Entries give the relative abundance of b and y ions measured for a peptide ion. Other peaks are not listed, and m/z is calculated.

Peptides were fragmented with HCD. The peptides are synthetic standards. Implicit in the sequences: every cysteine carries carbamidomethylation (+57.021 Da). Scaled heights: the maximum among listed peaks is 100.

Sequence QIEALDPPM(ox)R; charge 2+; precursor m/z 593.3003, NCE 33
175.12: 30 (y1)
242.15: 7 (b2)
316.15: 2 (y5^2)
371.19: 5 (b3)
419.21: 2 (y3)
442.23: 2 (b4)
516.26: 100 (y4)
631.29: 6 (y5)
744.37: 4 (y6)
815.41: 7 (y7)
944.45: 9 (y8)

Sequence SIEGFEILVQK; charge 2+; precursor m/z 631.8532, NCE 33
147.11: 33 (y1)
201.12: 100 (b2)
275.17: 33 (y2)
330.17: 9 (b3)
374.24: 47 (y3)
387.19: 7 (b4)
487.32: 38 (y4)
600.41: 23 (y5)
729.45: 24 (y6)
876.52: 13 (y7)
933.54: 47 (y8)
1062.58: 62 (y9)
1116.59: 9 (b10)

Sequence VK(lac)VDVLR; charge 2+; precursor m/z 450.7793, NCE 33
175.12: 100 (y1)
288.20: 20 (y2)
300.19: 13 (b2)
387.27: 23 (y3)
502.30: 22 (y4)
601.37: 51 (y5)
801.48: 28 (y6)

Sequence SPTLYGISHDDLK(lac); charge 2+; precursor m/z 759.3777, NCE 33
110.07: 23 (imm. H)
185.09: 54 (b2)
286.14: 17 (b3)
399.22: 17 (b4)
447.24: 9 (y3)
478.74: 8 (y8^2)
560.27: 6 (y9^2)
562.27: 16 (y4)
619.31: 35 (b6)
786.36: 28 (y6)
819.42: 100 (b8)
899.45: 14 (y7)
956.47: 83 (y8)
956.48: 83 (b9)
1119.53: 74 (y9)
1232.62: 16 (y10)
1299.62: 20 (b12)
1333.66: 14 (y11)

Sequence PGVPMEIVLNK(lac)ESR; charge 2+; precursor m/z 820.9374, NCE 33
155.08: 76 (b2)
175.12: 18 (y1)
254.15: 29 (b3)
262.15: 11 (y2)
351.20: 5 (b4)
391.19: 5 (y3)
482.24: 2 (b5)
591.31: 4 (y4)
611.29: 4 (b6)
690.37: 3 (b12^2)
694.37: 12 (y11^2)
705.35: 20 (y5)
724.37: 4 (b7)
818.44: 38 (y6)
823.44: 4 (b8)
917.51: 49 (y7)
1030.59: 30 (y8)
1159.63: 32 (y9)
1290.67: 20 (y10)
1387.72: 100 (y11)
1543.81: 3 (y13)

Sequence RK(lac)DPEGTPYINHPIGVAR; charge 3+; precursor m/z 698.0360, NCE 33
175.12: 100 (y1)
306.70: 8 (y6^2)
375.22: 9 (y7^2)
402.25: 53 (y4)
472.25: 26 (b3)
570.32: 10 (y10^2)
612.38: 46 (y6)
697.88: 33 (y13^2)
755.37: 13 (b6)
856.42: 24 (b7)
863.48: 15 (y8)
868.44: 13 (y16^2)
953.47: 86 (b8)
959.49: 16 (b17^2)
968.50: 22 (y17^2)
1116.53: 10 (b9)
1343.66: 10 (b11)

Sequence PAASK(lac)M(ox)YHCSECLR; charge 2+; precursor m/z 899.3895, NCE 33
169.10: 97 (b2)
175.12: 100 (y1)
240.13: 21 (b3)
288.20: 28 (y2)

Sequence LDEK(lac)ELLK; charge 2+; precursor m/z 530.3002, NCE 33
147.11: 34 (y1)
229.12: 30 (b2)
260.20: 17 (y2)
358.16: 4 (b3)
373.28: 15 (y3)
502.32: 15 (y4)
558.28: 2 (b4)
687.32: 14 (b5)
702.44: 29 (y5)
800.40: 5 (b6)
831.48: 56 (y6)
946.51: 100 (y7)

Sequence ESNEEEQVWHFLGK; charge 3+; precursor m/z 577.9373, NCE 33
147.11: 40 (y1)
204.13: 81 (y2)
217.08: 13 (b2)
301.18: 12 (y5^2)
317.22: 40 (y3)
331.12: 6 (b3)
394.22: 23 (y6^2)
443.75: 17 (y7^2)
460.17: 3 (b4)
464.29: 67 (y4)
507.78: 9 (y8^2)
572.30: 21 (y9^2)
589.21: 2 (b5)
601.35: 87 (y5)
636.82: 18 (y10^2)
701.34: 11 (y11^2)
758.36: 4 (y12^2)
787.42: 100 (y6)
886.49: 38 (y7)
1014.55: 14 (y8)
1143.59: 13 (y9)
1272.64: 6 (y10)

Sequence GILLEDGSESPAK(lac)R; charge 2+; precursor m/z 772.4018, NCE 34
171.11: 34 (b2)
175.12: 51 (y1)
284.20: 78 (b3)
375.24: 6 (y2)
397.28: 5 (b4)
446.27: 5 (y3)
543.32: 44 (y4)
630.36: 41 (y5)
759.40: 21 (y6)
846.43: 16 (y7)
903.45: 89 (y8)
1018.48: 92 (y9)
1147.52: 100 (y10)
1260.61: 54 (y11)

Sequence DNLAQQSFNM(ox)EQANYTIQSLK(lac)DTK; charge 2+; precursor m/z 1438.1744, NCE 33
230.08: 73 (b2)
343.16: 45 (b3)
563.30: 54 (y4)
763.42: 100 (y6)

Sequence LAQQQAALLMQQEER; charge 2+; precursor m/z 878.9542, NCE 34
175.12: 21 (y1)
185.13: 16 (b2)
304.16: 19 (y2)
313.19: 22 (b3)
433.20: 7 (y3)
441.25: 11 (b4)
561.26: 12 (y4)
569.30: 5 (b5)
640.34: 6 (b6)
689.32: 24 (y5)
711.38: 5 (b7)
820.36: 60 (y6)
824.46: 4 (b8)
933.45: 76 (y7)
1046.53: 68 (y8)
1117.57: 95 (y9)
1188.60: 100 (y10)
1316.66: 58 (y11)
1444.72: 28 (y12)
1572.78: 2 (y13)